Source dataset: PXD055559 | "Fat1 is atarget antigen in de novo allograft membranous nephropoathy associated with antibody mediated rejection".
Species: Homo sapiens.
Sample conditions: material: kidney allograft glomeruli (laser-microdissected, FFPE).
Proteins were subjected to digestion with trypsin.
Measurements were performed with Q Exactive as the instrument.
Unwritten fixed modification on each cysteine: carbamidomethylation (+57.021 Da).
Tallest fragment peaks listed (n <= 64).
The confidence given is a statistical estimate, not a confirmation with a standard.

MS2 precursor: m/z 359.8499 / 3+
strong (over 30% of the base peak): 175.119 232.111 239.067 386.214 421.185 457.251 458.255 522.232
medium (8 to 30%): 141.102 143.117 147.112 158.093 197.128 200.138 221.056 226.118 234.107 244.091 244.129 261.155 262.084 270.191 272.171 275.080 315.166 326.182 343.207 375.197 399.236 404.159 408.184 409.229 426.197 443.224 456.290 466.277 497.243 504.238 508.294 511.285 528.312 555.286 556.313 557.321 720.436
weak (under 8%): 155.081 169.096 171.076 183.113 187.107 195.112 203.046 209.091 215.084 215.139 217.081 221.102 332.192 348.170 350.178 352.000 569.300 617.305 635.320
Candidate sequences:
1) AKDQLTCNK (99%)
Formula: C43H76N14O16S; Calculated mass: 1076.5284 Da; Matched intensity: 29%; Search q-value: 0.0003; Taxon: Homo sapiens; Precursor neutral mass: 1076.528 Da; Residues whose order the peaks leave open: A1-K2
Labelled peaks: y1 = 147.112 | b2-NH3 = 183.113 | b2 = 200.138 | y2-NH3 = 244.129 | y2 = 261.155 | b3 = 315.166 | y3-NH3 = 404.159 | y3 = 421.185 | b4-NH3 = 426.197 | b4 = 443.224 | y4 = 522.232 | a5 = 528.312 | b5 = 556.313 | y5-H2O = 617.305 | y5 = 635.320